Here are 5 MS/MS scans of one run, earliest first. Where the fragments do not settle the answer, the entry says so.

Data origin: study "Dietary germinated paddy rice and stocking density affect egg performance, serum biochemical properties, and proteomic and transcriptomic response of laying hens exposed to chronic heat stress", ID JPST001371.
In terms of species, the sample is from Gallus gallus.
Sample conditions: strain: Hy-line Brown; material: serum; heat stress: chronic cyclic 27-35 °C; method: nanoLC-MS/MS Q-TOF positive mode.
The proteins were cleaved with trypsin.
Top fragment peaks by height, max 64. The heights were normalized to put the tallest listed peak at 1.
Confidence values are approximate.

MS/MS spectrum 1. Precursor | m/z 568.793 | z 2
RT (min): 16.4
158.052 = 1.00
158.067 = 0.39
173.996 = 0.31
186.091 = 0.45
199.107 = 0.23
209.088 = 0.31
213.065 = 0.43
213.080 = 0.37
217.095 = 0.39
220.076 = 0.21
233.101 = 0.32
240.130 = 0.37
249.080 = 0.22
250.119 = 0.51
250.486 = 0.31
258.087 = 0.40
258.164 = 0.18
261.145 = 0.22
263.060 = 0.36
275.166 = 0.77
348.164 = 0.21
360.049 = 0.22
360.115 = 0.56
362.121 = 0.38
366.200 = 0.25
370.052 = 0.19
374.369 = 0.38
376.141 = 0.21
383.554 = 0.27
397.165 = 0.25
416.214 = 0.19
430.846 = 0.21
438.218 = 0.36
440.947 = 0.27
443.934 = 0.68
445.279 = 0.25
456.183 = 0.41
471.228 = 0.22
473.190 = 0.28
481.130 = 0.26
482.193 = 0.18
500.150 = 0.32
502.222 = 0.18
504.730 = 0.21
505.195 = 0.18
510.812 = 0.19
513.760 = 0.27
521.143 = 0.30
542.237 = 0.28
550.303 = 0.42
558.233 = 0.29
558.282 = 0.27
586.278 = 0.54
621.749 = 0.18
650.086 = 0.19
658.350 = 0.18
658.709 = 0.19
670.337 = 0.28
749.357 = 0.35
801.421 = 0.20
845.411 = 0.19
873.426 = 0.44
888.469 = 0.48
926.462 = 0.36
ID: LPDM(ox)ILYQK
Est. probability: 90%
Labelled peaks:
158.052 = 1.00 = ?
158.067 = 0.39 = ?
173.996 = 0.31 = ?
186.091 = 0.45 = ?
199.107 = 0.23 = ?
209.088 = 0.31 = ?
213.065 = 0.43 = ?
213.080 = 0.37 = ?
217.095 = 0.39 = ?
220.076 = 0.21 = ?
233.101 = 0.32 = ?
240.130 = 0.37 = ?
249.080 = 0.22 = ?
250.119 = 0.51 = ?
250.486 = 0.31 = ?
258.087 = 0.40 = ?
258.164 = 0.18 = ?
261.145 = 0.22 = ?
263.060 = 0.36 = ?
275.166 = 0.77 = y2
348.164 = 0.21 = ?
360.049 = 0.22 = ?
360.115 = 0.56 = ?
362.121 = 0.38 = ?
366.200 = 0.25 = ?
370.052 = 0.19 = ?
374.369 = 0.38 = ?
376.141 = 0.21 = ?
383.554 = 0.27 = ?
397.165 = 0.25 = ?
416.214 = 0.19 = ?
430.846 = 0.21 = ?
438.218 = 0.36 = y3
440.947 = 0.27 = ?
443.934 = 0.68 = ?
445.279 = 0.25 = ?
456.183 = 0.41 = ?
471.228 = 0.22 = ?
473.190 = 0.28 = b4
481.130 = 0.26 = ?
482.193 = 0.18 = ?
500.150 = 0.32 = ?
502.222 = 0.18 = ?
504.730 = 0.21 = ?
505.195 = 0.18 = ?
510.812 = 0.19 = ?
513.760 = 0.27 = ?
521.143 = 0.30 = ?
542.237 = 0.28 = ?
550.303 = 0.42 = ?
558.233 = 0.29 = ?
558.282 = 0.27 = a5
586.278 = 0.54 = b5
621.749 = 0.18 = ?
650.086 = 0.19 = ?
658.350 = 0.18 = ?
658.709 = 0.19 = ?
670.337 = 0.28 = ?
749.357 = 0.35 = ?
801.421 = 0.20 = ?
845.411 = 0.19 = ?
873.426 = 0.44 = ?
888.469 = 0.48 = ?
926.462 = 0.36 = y7

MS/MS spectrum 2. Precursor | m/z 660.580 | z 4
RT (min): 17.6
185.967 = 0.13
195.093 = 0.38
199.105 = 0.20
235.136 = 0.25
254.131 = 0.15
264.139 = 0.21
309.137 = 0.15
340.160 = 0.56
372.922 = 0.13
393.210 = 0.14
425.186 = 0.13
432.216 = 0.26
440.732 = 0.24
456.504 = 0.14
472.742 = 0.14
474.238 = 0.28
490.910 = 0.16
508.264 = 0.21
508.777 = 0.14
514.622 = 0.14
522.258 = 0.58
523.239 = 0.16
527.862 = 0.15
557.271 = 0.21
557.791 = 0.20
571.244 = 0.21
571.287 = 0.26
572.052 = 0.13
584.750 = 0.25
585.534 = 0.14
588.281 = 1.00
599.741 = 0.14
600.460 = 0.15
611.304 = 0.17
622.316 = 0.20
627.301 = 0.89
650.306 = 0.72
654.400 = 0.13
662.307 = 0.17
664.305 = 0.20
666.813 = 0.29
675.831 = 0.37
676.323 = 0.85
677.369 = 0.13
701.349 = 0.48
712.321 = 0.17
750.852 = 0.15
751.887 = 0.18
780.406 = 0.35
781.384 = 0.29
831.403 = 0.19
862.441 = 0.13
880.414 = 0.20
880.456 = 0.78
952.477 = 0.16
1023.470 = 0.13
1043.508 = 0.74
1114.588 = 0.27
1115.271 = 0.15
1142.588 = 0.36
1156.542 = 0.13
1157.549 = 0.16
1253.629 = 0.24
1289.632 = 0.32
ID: ASNARPPSVYVFPPPTEQLNGNQR
Est. probability: 90%
Labelled peaks:
185.967 = 0.13 = ?
195.093 = 0.38 = ?
199.105 = 0.20 = internal-PT
235.136 = 0.25 = ?
254.131 = 0.15 = ?
264.139 = 0.21 = ?
309.137 = 0.15 = ?
340.160 = 0.56 = ?
372.922 = 0.13 = ?
393.210 = 0.14 = internal-PPPT
425.186 = 0.13 = ?
432.216 = 0.26 = b9-NH3++
440.732 = 0.24 = b9++
456.504 = 0.14 = ?
472.742 = 0.14 = ?
474.238 = 0.28 = y4
490.910 = 0.16 = ?
508.264 = 0.21 = ?
508.777 = 0.14 = ?
514.622 = 0.14 = ?
522.258 = 0.58 = b10++
523.239 = 0.16 = ?
527.862 = 0.15 = ?
557.271 = 0.21 = ?
557.791 = 0.20 = ?
571.244 = 0.21 = y5-NH3
571.287 = 0.26 = ?
572.052 = 0.13 = ?
584.750 = 0.25 = ?
585.534 = 0.14 = ?
588.281 = 1.00 = y5
599.741 = 0.14 = ?
600.460 = 0.15 = ?
611.304 = 0.17 = ?
622.316 = 0.20 = ?
627.301 = 0.89 = y11++
650.306 = 0.72 = internal-PPPTEQ
654.400 = 0.13 = ?
662.307 = 0.17 = ?
664.305 = 0.20 = ?
666.813 = 0.29 = y12-H2O++
675.831 = 0.37 = y12++
676.323 = 0.85 = b7-H2O
677.369 = 0.13 = ?
701.349 = 0.48 = y6
712.321 = 0.17 = ?
750.852 = 0.15 = ?
751.887 = 0.18 = ?
780.406 = 0.35 = ?
781.384 = 0.29 = b8
831.403 = 0.19 = ?
862.441 = 0.13 = b9-H2O
880.414 = 0.20 = y15++
880.456 = 0.78 = b9
952.477 = 0.16 = ?
1023.470 = 0.13 = ?
1043.508 = 0.74 = b10
1114.588 = 0.27 = a11
1115.271 = 0.15 = ?
1142.588 = 0.36 = b11
1156.542 = 0.13 = y10
1157.549 = 0.16 = y10 13C
1253.629 = 0.24 = y11
1289.632 = 0.32 = b12

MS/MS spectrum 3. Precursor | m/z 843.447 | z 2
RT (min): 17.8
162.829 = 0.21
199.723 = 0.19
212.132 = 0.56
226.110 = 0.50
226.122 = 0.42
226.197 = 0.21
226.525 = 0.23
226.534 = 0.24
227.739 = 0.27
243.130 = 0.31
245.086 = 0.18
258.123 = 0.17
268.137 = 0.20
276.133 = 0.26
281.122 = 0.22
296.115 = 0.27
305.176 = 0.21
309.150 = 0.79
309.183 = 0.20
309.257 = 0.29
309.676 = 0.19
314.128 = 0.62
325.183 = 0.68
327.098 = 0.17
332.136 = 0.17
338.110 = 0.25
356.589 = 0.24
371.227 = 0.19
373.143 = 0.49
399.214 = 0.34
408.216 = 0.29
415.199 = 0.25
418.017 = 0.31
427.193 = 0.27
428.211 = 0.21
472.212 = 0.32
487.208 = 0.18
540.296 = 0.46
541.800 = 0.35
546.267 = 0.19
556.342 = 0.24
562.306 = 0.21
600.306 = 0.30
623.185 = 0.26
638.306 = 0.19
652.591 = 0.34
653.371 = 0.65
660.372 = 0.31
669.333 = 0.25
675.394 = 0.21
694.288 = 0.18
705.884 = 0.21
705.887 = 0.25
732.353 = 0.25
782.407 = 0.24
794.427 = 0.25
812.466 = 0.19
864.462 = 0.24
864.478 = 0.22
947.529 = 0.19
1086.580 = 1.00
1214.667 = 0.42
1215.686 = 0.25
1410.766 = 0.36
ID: KM(ox)PQVPTDLLLETGK
Est. probability: 85%
Other candidates: M(ox)PQVPTDLLLETGKK (5%)
More than one peptide fits the precursor and some of the fragments.
Labelled peaks, assuming the first:
162.829 = 0.21 = ?
199.723 = 0.19 = ?
212.132 = 0.56 = b2-CH4SO
226.110 = 0.50 = ?
226.122 = 0.42 = ?
226.197 = 0.21 = ?
226.525 = 0.23 = ?
226.534 = 0.24 = ?
227.739 = 0.27 = ?
243.130 = 0.31 = ?
245.086 = 0.18 = ?
258.123 = 0.17 = b2-H2O
268.137 = 0.20 = ?
276.133 = 0.26 = b2
281.122 = 0.22 = ?
296.115 = 0.27 = ?
305.176 = 0.21 = y3
309.150 = 0.79 = ?
309.183 = 0.20 = b3-CH4SO
309.257 = 0.29 = ?
309.676 = 0.19 = ?
314.128 = 0.62 = ?
325.183 = 0.68 = ?
327.098 = 0.17 = ?
332.136 = 0.17 = ?
338.110 = 0.25 = ?
356.589 = 0.24 = ?
371.227 = 0.19 = ?
373.143 = 0.49 = ?
399.214 = 0.34 = ?
408.216 = 0.29 = ?
415.199 = 0.25 = ?
418.017 = 0.31 = ?
427.193 = 0.27 = ?
428.211 = 0.21 = ?
472.212 = 0.32 = ?
487.208 = 0.18 = ?
540.296 = 0.46 = ?
541.800 = 0.35 = ?
546.267 = 0.19 = ?
556.342 = 0.24 = ?
562.306 = 0.21 = ?
600.306 = 0.30 = b5
623.185 = 0.26 = ?
638.306 = 0.19 = ?
652.591 = 0.34 = ?
653.371 = 0.65 = ?
660.372 = 0.31 = y6
669.333 = 0.25 = ?
675.394 = 0.21 = ?
694.288 = 0.18 = ?
705.884 = 0.21 = ?
705.887 = 0.25 = y13++
732.353 = 0.25 = ?
782.407 = 0.24 = ?
794.427 = 0.25 = ?
812.466 = 0.19 = ?
864.462 = 0.24 = ?
864.478 = 0.22 = ?
947.529 = 0.19 = ?
1086.580 = 1.00 = y10
1214.667 = 0.42 = ?
1215.686 = 0.25 = ?
1410.766 = 0.36 = y13

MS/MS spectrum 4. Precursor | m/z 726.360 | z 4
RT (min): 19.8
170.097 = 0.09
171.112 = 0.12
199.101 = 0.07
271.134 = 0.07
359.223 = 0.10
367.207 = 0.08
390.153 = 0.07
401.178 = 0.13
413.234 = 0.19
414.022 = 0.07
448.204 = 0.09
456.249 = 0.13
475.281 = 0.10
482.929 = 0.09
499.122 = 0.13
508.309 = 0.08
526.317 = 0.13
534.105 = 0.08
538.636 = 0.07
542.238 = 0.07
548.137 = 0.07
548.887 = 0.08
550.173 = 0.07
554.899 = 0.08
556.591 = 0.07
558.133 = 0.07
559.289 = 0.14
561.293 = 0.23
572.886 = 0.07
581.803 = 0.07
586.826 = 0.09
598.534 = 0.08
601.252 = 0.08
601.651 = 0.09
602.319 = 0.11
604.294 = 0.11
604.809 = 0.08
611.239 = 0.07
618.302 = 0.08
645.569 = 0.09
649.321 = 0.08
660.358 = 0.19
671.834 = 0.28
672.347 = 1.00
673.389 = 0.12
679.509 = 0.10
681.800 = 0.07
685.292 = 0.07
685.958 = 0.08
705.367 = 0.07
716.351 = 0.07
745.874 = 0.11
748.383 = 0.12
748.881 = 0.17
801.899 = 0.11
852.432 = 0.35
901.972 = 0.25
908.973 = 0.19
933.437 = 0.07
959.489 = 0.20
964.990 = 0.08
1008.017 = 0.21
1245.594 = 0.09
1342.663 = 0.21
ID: GNVEVSVM(ox)NPGPPIPTPLFVTM(ox)HPPSR
Est. probability: 50%
Other candidates: GNVEVSVMNP(ox)GPPIPTPLFVTM(ox)HPPSR (5%); other (45%)
Too few site-determining ions to place the modification firmly.
Labelled peaks, assuming the first:
170.097 = 0.09 = ?
171.112 = 0.12 = ?
199.101 = 0.07 = ?
271.134 = 0.07 = b3
359.223 = 0.10 = ?
367.207 = 0.08 = ?
390.153 = 0.07 = ?
401.178 = 0.13 = ?
413.234 = 0.19 = ?
414.022 = 0.07 = ?
448.204 = 0.09 = ?
456.249 = 0.13 = y4
475.281 = 0.10 = ?
482.929 = 0.09 = ?
499.122 = 0.13 = ?
508.309 = 0.08 = ?
526.317 = 0.13 = ?
534.105 = 0.08 = ?
538.636 = 0.07 = ?
542.238 = 0.07 = ?
548.137 = 0.07 = ?
548.887 = 0.08 = ?
550.173 = 0.07 = ?
554.899 = 0.08 = ?
556.591 = 0.07 = ?
558.133 = 0.07 = ?
559.289 = 0.14 = ?
561.293 = 0.23 = ?
572.886 = 0.07 = ?
581.803 = 0.07 = ?
586.826 = 0.09 = ?
598.534 = 0.08 = ?
601.252 = 0.08 = ?
601.651 = 0.09 = y16+++
602.319 = 0.11 = ?
604.294 = 0.11 = ?
604.809 = 0.08 = ?
611.239 = 0.07 = ?
618.302 = 0.08 = ?
645.569 = 0.09 = ?
649.321 = 0.08 = y11++
660.358 = 0.19 = ?
671.834 = 0.28 = ?
672.347 = 1.00 = ?
673.389 = 0.12 = ?
679.509 = 0.10 = ?
681.800 = 0.07 = ?
685.292 = 0.07 = ?
685.958 = 0.08 = ?
705.367 = 0.07 = ?
716.351 = 0.07 = ?
745.874 = 0.11 = ?
748.383 = 0.12 = y13++
748.881 = 0.17 = y13++ 13C
801.899 = 0.11 = ?
852.432 = 0.35 = ?
901.972 = 0.25 = y16++
908.973 = 0.19 = ?
933.437 = 0.07 = ?
959.489 = 0.20 = ?
964.990 = 0.08 = ?
1008.017 = 0.21 = ?
1245.594 = 0.09 = ?
1342.663 = 0.21 = ?

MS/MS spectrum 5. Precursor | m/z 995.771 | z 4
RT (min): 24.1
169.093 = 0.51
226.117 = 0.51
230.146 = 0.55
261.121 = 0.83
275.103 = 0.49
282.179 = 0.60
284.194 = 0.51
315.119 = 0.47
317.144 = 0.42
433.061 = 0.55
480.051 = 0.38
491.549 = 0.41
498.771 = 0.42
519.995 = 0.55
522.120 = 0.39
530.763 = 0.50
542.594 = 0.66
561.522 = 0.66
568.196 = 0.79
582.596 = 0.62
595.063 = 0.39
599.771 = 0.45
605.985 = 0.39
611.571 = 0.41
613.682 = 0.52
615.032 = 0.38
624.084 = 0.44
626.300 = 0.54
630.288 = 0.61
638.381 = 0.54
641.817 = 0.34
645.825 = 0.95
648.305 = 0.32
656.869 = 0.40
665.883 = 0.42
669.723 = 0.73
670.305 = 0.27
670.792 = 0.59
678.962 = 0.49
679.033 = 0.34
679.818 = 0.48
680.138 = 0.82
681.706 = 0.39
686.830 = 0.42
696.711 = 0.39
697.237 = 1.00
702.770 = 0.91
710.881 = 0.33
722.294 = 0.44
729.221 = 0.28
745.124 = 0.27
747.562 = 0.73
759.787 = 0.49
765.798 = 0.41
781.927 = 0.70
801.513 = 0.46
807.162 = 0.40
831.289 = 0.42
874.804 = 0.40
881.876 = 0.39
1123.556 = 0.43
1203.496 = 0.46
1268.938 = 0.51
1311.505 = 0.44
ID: no reliable match